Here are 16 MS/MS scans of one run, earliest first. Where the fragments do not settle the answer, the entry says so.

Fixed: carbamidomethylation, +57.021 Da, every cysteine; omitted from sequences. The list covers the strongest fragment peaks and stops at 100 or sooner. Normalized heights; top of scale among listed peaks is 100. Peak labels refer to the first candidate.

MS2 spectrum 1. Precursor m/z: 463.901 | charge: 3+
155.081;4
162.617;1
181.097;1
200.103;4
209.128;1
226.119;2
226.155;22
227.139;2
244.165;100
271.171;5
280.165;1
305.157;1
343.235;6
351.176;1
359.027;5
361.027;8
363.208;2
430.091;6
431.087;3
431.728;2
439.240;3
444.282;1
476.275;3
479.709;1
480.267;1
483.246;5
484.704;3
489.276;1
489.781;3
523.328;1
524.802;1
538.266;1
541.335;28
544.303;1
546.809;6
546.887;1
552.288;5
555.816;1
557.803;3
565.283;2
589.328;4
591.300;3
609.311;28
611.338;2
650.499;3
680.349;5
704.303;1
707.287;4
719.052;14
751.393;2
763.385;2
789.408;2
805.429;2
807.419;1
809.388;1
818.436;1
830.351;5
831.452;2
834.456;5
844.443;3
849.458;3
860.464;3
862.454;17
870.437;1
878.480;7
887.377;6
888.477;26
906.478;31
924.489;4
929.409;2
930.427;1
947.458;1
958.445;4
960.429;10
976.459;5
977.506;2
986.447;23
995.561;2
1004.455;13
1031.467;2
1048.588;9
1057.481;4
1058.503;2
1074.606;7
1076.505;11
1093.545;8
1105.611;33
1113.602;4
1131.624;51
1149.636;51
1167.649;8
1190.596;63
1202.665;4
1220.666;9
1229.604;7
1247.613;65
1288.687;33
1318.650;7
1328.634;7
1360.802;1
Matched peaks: 244.165 -> y2 +PK; 343.235 -> y3 +V; 444.282 -> y4 +T; 541.335 -> y5 +P; 271.171 -> y5++; 809.388 -> y7 +TS[+79.9663]; 483.246 -> y8++ +R; 1093.545 -> y9 +Q; 1190.596 -> y10 +P; 1247.613 -> y11 +G; 1318.650 -> y12 +A; 200.103 -> b3 +AAG; 226.155 -> y2-H2O; 227.139 -> y2-NH3; 523.328 -> y5-H2O; 995.561 -> y9-H3PO4; 1076.505 -> y9-NH3; 538.266 -> y9-H2O++; 546.809 -> y10-H3PO4++; 1149.636 -> y11-H3PO4; 1229.604 -> y11-H2O; 1220.666 -> y12-H3PO4; 751.393 -> b8-H3PO4; 155.081 -> internal GP; 226.119 -> internal PQ; 439.240 -> internal GPQR
Likeliest peptide: AAGPQRTS[+79.9663]PTVPK
Posterior probability: 0.80
Other contenders: AAGPQRT[+79.9663]SPTVPK (confidence 0.20)

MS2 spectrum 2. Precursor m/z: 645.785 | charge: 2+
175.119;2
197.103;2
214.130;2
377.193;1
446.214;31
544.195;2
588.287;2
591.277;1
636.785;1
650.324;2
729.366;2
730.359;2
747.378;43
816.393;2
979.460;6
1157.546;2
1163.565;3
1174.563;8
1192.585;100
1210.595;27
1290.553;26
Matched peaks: 175.119 -> y1 +R; 650.324 -> y5; 747.378 -> y6 +P; 214.130 -> b2 +GR; 377.193 -> b3 +Y; 544.195 -> b4 +S[+79.9663]; 729.366 -> y6-H2O; 730.359 -> y6-NH3; 816.393 -> y7-H3PO4; 979.460 -> y8-H3PO4; 197.103 -> b2-NH3; 446.214 -> b4-H3PO4; 636.785 -> prec-H2O++
Likeliest peptide: GRYS[+79.9663]PPYQSR
Posterior probability: 0.99
Modifications: phosphorylation on S4 | Formula: C53H80N17O19P | Calculated mass: 1289.5554 Da | Intensity explained: 37% | Bond coverage: 5 of 9 | Stretches of unproven order: G1-R2, P6-S9

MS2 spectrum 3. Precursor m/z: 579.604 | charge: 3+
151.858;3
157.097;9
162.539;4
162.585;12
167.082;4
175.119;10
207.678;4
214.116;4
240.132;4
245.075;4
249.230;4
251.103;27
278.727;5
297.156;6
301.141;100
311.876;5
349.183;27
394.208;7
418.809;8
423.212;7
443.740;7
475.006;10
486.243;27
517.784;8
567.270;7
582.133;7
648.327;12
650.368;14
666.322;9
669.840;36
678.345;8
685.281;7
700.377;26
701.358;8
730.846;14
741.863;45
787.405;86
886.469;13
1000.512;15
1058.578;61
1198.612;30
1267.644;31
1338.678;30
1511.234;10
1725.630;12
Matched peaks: 175.119 -> y1 +R; 349.183 -> y3 +SS; 486.243 -> y4 +H; 700.377 -> y6 +TL; 787.405 -> y7 +S; 394.208 -> y7++; 886.469 -> y8 +V; 443.740 -> y8++; 1000.512 -> y9 +N; 1198.612 -> y11 +PT; 157.097 -> b2 +GV; 214.116 -> b3 +G; 1267.644 -> y12-H3PO4; 1338.678 -> y13-H3PO4; 669.840 -> y13-H3PO4++; 741.863 -> y15-H3PO4++
Likeliest peptide: GVGSAS[+79.9663]PTNVSTLHSSR
Posterior probability: 0.98
Modifications: phosphorylation on S6 | Formula: C67H114N23O29P | Calculated mass: 1735.7890 Da | Intensity explained: 51% | Bond coverage: 10 of 16 | Stretches of unproven order: G1-V2, S4-S6, P7-T8, T12-L13

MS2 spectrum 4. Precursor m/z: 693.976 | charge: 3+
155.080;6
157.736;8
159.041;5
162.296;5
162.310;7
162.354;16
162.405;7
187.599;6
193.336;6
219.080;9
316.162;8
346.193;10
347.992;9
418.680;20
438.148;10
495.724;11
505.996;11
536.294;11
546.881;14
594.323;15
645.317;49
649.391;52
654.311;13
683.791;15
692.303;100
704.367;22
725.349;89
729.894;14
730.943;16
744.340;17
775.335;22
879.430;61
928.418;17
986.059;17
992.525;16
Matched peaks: 692.303 -> y6; 654.311 -> b6; 725.349 -> b7 +A; 879.430 -> b9 +PG; 992.525 -> b10 +L; 594.323 -> y6-H3PO4; 775.335 -> y7-H3PO4; 495.724 -> y9-H3PO4++; 155.080 -> internal PG
Likeliest peptide: AEERPAAPGLSQT[+79.9663]PPSS[+79.9663]PK
Posterior probability: 0.60
Other contenders: AEERPAAPGLSQT[+79.9663]PPS[+79.9663]SPK (confidence 0.20); AEERPAAPGLS[+79.9663]QTPPSS[+79.9663]PK (confidence 0.10)

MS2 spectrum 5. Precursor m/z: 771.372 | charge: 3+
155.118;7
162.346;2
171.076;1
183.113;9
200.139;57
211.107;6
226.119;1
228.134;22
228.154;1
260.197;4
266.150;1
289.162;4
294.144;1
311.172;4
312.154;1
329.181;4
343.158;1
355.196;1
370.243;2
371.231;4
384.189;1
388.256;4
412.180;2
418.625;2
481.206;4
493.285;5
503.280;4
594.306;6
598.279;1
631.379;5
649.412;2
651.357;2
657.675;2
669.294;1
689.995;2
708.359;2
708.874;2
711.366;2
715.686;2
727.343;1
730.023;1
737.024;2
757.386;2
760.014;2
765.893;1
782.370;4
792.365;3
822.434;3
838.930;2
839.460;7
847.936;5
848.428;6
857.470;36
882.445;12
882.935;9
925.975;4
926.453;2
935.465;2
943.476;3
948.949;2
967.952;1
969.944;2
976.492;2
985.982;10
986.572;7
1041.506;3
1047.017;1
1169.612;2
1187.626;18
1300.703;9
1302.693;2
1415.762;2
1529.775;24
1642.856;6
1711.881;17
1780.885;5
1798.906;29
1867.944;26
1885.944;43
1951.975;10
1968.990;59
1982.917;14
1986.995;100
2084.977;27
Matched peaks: 260.197 -> y2 +LK; 388.256 -> y3 +Q; 503.280 -> y4 +D; 631.379 -> y5 +K; 857.470 -> y7 +PE; 493.285 -> y8++ +K; 1187.626 -> y10 +SD; 594.306 -> y10++; 1300.703 -> y11 +I; 1529.775 -> y13 +ND; 1642.856 -> y14 +L; 948.949 -> y16++ +S[+79.9663]S; 2084.977 -> y18 +TS; 228.134 -> b2 +NL; 329.181 -> b3 +T; 370.243 -> y3-H2O; 371.231 -> y3-NH3; 839.460 -> y7-H2O; 1169.612 -> y10-H2O; 1798.906 -> y16-H3PO4; 1885.944 -> y17-H3PO4; 943.476 -> y17-H3PO4++; 1986.995 -> y18-H3PO4; 211.107 -> b2-NH3; 311.172 -> b3-H2O; 312.154 -> b3-NH3; 200.139 -> a2; 343.158 -> internal LND; 355.196 -> internal KPE; 598.279 -> internal PEKDQ; 711.366 -> internal PEKDQL
Likeliest peptide: NLTSS[+79.9663]SLNDISDKPEKDQLK
Posterior probability: 0.60
Other contenders: NLTSSS[+79.9663]LNDISDKPEKDQLK (confidence 0.30); NLTS[+79.9663]SSLNDISDKPEKDQLK (confidence 0.05)

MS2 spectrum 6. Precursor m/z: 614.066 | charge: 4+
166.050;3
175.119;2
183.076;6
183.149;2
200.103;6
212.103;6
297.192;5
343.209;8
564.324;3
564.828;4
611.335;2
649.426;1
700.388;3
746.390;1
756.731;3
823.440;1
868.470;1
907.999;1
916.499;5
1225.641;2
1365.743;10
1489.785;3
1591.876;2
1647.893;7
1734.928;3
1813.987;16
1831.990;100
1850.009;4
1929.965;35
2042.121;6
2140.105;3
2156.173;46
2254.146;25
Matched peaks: 175.119 -> y1 +R; 343.209 -> y3 +PA; 1929.965 -> y19; 2140.105 -> y21 +PL; 2254.146 -> y23 +GG; 200.103 -> b2 +AQ; 823.440 -> y9-H3PO4; 1365.743 -> y14-H3PO4; 1647.893 -> y17-H3PO4; 1734.928 -> y18-H3PO4; 1831.990 -> y19-H3PO4; 916.499 -> y19-H3PO4++; 2042.121 -> y21-H3PO4; 2156.173 -> y23-H3PO4; 183.076 -> b2-NH3; 212.103 -> internal GGP
Likeliest peptide: AQGGPLPSGPKPFAARPTAAAS[+79.9663]PAR
Posterior probability: 0.80
Other contenders: AQGGPLPSGPKPFAARPT[+79.9663]AAASPAR (confidence 0.05)

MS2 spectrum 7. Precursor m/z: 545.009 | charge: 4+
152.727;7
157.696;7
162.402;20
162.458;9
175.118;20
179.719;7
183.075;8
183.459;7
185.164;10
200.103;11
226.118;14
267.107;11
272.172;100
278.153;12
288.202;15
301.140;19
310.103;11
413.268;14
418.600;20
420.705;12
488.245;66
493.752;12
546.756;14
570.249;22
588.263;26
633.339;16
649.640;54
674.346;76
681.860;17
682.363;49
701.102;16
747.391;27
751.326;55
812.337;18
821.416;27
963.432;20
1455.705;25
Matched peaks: 175.118 -> y1 +R; 272.172 -> y2 +P; 488.245 -> y4 +SE; 674.346 -> y6 +SV; 821.416 -> y7 +F; 588.263 -> b6; 751.326 -> b7 +Y; 226.118 -> b2-H2O; 570.249 -> b6-H2O; 200.103 -> internal AQ
Likeliest peptide: DKGESAYAQYDKFSVSEPR
Posterior probability: 0.90
Modifications: none | Formula: C95H141N25O34 | Calculated mass: 2176.0073 Da | Intensity explained: 48% | Bond coverage: 7 of 18 | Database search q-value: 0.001 | Stretches of unproven order: D1-A6, A8-K12, S14-V15, S16-E17

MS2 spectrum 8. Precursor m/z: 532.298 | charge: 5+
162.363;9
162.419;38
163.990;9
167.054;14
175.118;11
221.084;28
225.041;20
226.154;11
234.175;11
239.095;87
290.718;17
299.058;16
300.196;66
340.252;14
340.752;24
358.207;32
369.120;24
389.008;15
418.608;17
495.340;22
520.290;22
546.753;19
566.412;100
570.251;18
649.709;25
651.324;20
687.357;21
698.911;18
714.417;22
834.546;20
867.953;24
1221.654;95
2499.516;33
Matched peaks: 358.207 -> y3 +NPK; 300.196 -> y5++ +LK; 714.417 -> y6 +D; 1221.654 -> y10; 495.340 -> b4; 520.290 -> b9++; 226.154 -> y2-H2O
Likeliest peptide: RKPLVLCGDLNVAHQEIDLKNPK
Posterior probability: 0.90
Modifications: only the fixed ones | Formula: C116H197N35O34S | Calculated mass: 2656.4483 Da | Intensity explained: 29% | Bond coverage: 6 of 22 | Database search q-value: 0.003 | Stretches of unproven order: R1-L4, V5-D9, L10-A13, H14-I17, L19-K20, N21-K23

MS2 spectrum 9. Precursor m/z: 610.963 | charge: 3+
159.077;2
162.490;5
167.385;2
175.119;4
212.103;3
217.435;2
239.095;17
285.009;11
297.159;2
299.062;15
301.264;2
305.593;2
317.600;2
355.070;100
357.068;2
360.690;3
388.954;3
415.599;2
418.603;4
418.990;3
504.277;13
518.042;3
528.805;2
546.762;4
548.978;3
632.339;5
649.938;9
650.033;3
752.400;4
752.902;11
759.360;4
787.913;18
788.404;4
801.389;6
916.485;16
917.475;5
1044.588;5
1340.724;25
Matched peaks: 175.119 -> y1 +R; 504.277 -> y4 +SLE; 632.339 -> y5 +Q; 916.485 -> y8 +GNL; 1044.588 -> y9 +K; 801.389 -> y13++; 159.077 -> b2 +AS; 1340.724 -> y12-H3PO4; 752.400 -> y13-H3PO4++; 787.913 -> y14-H3PO4++; 212.103 -> b3-H2O
Likeliest peptide: ASAYNS[+79.9663]LKGNLQSLER
Posterior probability: 0.95
Modifications: phosphorylation on S6 | Formula: C74H124N23O29P | Calculated mass: 1829.8673 Da | Intensity explained: 31% | Bond coverage: 7 of 15 | Stretches of unproven order: A1-S2, Y4-L7, G9-L11, S13-E15

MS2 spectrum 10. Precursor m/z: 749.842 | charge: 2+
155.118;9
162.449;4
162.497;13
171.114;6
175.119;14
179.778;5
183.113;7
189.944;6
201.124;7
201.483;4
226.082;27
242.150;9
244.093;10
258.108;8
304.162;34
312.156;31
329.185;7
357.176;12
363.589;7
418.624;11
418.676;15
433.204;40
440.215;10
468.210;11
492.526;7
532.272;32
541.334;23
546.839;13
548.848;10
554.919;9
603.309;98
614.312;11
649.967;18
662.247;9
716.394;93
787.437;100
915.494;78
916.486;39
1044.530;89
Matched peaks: 175.119 -> y1 +R; 304.162 -> y2 +E; 433.204 -> y3 +E; 532.272 -> y4 +V; 603.309 -> y5 +A; 716.394 -> y6 +L; 787.437 -> y7 +A; 915.494 -> y8 +Q; 1044.530 -> y9 +E; 614.312 -> y11-NH3++; 244.093 -> b3-H3PO4; 357.176 -> b4-H3PO4; 171.114 -> internal AV; 183.113 -> internal SI-H2O; 201.124 -> internal SI; 258.108 -> internal EQ
Likeliest peptide: SS[+79.9663]SIEQALAVEER
Posterior probability: 0.40
Other contenders: S[+79.9663]SSIEQALAVEER (confidence 0.30); SSS[+79.9663]IEQALAVEER (confidence 0.30)

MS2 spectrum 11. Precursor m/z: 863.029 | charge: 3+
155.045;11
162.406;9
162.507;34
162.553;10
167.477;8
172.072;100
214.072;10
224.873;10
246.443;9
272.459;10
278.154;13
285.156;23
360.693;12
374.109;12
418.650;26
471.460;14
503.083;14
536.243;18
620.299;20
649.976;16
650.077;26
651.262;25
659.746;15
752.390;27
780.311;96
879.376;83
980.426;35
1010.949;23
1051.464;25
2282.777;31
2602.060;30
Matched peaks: 278.154 -> y2 +MK; 536.243 -> y4 +EE; 651.262 -> y5 +D; 780.311 -> y6 +E; 879.376 -> y7 +V; 980.426 -> y8 +T; 1051.464 -> y9 +A; 172.072 -> b2 +GN; 285.156 -> b3 +L; 155.045 -> b2-NH3; 620.299 -> b7-NH3
Likeliest peptide: GNLPSPALESSDS[+79.9663]SNATVEDEEMK
Posterior probability: 0.20
Other contenders: GNLPS[+79.9663]PALESSDSSNATVEDEEMK (confidence 0.20); GNLPSPALES[+79.9663]SDSSNATVEDEEMK (confidence 0.20); GNLPSPALESS[+79.9663]DSSNATVEDEEMK (confidence 0.20)

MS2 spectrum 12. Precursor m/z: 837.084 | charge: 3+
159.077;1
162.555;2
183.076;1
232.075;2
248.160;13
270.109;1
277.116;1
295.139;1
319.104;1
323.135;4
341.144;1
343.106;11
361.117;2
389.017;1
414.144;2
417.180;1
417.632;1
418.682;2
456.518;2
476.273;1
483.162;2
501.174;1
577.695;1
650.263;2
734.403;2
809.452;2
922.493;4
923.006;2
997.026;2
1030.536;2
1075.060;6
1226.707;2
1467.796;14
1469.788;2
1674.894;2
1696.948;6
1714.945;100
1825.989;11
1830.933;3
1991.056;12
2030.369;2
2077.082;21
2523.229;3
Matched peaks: 248.160 -> y2 +TK; 476.273 -> y4 +LD; 809.452 -> y15++; 1714.945 -> y16 +P; 922.493 -> y17++ +E; 1991.056 -> y18 +F; 1075.060 -> y20++ +AS; 361.117 -> b3 +EAC; 1696.948 -> y16-H2O; 1825.989 -> y17-H2O; 1030.536 -> y19-H2O++; 183.076 -> b2-H2O; 343.106 -> b3-H2O; 414.144 -> b4-H2O; 501.174 -> b5-H2O; 159.077 -> internal AS; 232.075 -> internal AC; 277.116 -> internal FE; 319.104 -> internal CAS
Likeliest peptide: EACASFEPGSIQYRPVGIALDTK
Posterior probability: 0.90
Modifications: only the fixed ones | Formula: C110H173N29O36S | Calculated mass: 2508.2319 Da | Intensity explained: 70% | Bond coverage: 7 of 22 | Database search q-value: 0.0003 | Stretches of unproven order: E1-C3, A4-S5, G9-A19, L20-D21, T22-K23

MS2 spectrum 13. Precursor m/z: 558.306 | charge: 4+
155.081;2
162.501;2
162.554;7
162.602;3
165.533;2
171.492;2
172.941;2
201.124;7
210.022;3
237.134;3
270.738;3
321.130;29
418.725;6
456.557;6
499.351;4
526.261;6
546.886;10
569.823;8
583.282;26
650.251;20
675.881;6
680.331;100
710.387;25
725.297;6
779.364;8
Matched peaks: 526.261 -> y4; 583.282 -> y5 +G; 680.331 -> y6 +P; 675.881 -> b12++; 710.387 -> b13-H2O++; 155.081 -> internal PG; 201.124 -> internal SL; 237.134 -> internal VH
Likeliest peptide: KLDLFANVVHVNSLPGYSTR
Posterior probability: 0.60

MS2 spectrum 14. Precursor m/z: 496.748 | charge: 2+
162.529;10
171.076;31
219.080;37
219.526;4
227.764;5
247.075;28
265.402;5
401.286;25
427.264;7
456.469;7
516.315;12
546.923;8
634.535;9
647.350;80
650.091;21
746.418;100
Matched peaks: 401.286 -> y3 +LIR; 516.315 -> y4 +D; 647.350 -> y5 +M; 746.418 -> y6 +V; 247.075 -> b2 +DM; 219.080 -> a2
Likeliest peptide: DMVMDLIR
Posterior probability: 0.99
Modifications: none | Formula: C41H73N11O13S2 | Calculated mass: 991.4831 Da | Intensity explained: 72% | Bond coverage: 4 of 7 | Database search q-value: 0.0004 | Stretches of unproven order: D1-M2, L6-R8

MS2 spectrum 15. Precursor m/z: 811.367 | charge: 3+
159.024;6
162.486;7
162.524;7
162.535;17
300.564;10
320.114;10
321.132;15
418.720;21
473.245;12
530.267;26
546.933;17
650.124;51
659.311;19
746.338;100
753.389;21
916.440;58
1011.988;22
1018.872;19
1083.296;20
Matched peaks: 473.245 -> y4; 530.267 -> y5 +G; 659.311 -> y6 +E; 746.338 -> y7 +S; 916.440 -> y9 +GI
Likeliest peptide: TLRFSLCS[+79.9663]DNLEGISEGPSNR
Posterior probability: 0.35
Other contenders: TLRFS[+79.9663]LCSDNLEGISEGPSNR (confidence 0.35); T[+79.9663]LRFSLCSDNLEGISEGPSNR (confidence 0.20)

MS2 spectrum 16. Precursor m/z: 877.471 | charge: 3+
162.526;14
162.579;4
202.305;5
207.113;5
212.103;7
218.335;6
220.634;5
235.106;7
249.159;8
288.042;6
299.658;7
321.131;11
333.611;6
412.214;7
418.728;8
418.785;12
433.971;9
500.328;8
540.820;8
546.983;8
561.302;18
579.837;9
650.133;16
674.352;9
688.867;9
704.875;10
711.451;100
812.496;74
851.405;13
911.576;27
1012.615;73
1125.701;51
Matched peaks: 711.451 -> y7; 812.496 -> y8 +T; 911.576 -> y9 +V; 1012.615 -> y10 +T; 1125.701 -> y11 +I; 674.352 -> b6-H3PO4; 249.159 -> a2
Likeliest peptide: YIEKAS[+79.9663]PLHESGIITVTPAAAILR
Posterior probability: 0.70
Other contenders: YIEKASPLHES[+79.9663]GIITVTPAAAILR (confidence 0.15)

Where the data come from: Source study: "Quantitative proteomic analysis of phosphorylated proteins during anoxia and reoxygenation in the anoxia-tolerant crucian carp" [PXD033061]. Organism of origin: Carassius carassius. Brain tissue lysed, acetone-precipitated, reduced, alkylated and trypsin-digested; phosphopeptides enriched on TiO2; nano-LC C18 50 cm, 180 min gradient; Q Exactive data-dependent top-10 HCD, label-free quantitation. Experimental condition: material: brain; extract: phosphopeptides (TiO2 enrichment). Proteins were cut into peptides with trypsin. Instrument: Q Exactive.